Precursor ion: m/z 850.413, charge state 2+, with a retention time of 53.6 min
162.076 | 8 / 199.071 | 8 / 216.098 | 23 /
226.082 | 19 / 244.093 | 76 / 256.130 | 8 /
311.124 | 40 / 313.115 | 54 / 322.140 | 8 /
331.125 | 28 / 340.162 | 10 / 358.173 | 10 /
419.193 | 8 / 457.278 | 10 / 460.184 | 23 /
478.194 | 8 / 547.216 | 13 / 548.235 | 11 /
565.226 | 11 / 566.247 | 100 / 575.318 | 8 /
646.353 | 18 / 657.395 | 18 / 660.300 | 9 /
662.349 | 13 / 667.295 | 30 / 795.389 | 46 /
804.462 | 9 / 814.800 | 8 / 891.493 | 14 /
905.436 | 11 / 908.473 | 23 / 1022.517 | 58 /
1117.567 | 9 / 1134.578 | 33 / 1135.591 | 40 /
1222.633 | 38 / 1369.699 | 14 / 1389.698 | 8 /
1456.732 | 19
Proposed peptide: NESFSINLKTPGTYE
ID confidence: very high, 99%
Formula: C75H114N18O27; Theoretical neutral mass: 1698.8101 Da; Bonds covered: 10 of 14; Order not fixed by the main ion series: N1-E2, P11-T13, Y14-E15
Peak assignments:
- 216.098: a2
- 226.082: b2-18
- 244.093: b2
- 256.130: TPG internal
- 311.124: y2
- 313.115: b3-18
- 322.140: SFS internal
- 331.125: b3
- 419.193: PGTY internal
- 457.278: NLKT internal
- 460.184: b4-18
- 478.194: b4
- 547.216: b5-18
- 548.235: y5-18
- 565.226: b5
- 566.247: y5
- 660.300: b6-18
- 667.295: y6
- 795.389: y7
- 905.436: b8
- 908.473: y8
- 1022.517: y9
- 1134.578: b10
- 1135.591: y10
- 1222.633: y11
- 1369.699: y12
- 1389.698: b13
- 1456.732: y13

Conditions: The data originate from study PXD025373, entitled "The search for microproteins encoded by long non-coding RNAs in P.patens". Organism: Physcomitrium patens. Peptidomic mass spectrometry of the moss Physcomitrella patens was used to validate translation of small open reading frames predicted in long non-coding RNAs. Experimental condition: material: gametophore; extract: endogenous peptides. Digestion: none; peptides measured without protease treatment. Recorded with HCD fragmentation (instrument: Q Exactive HF).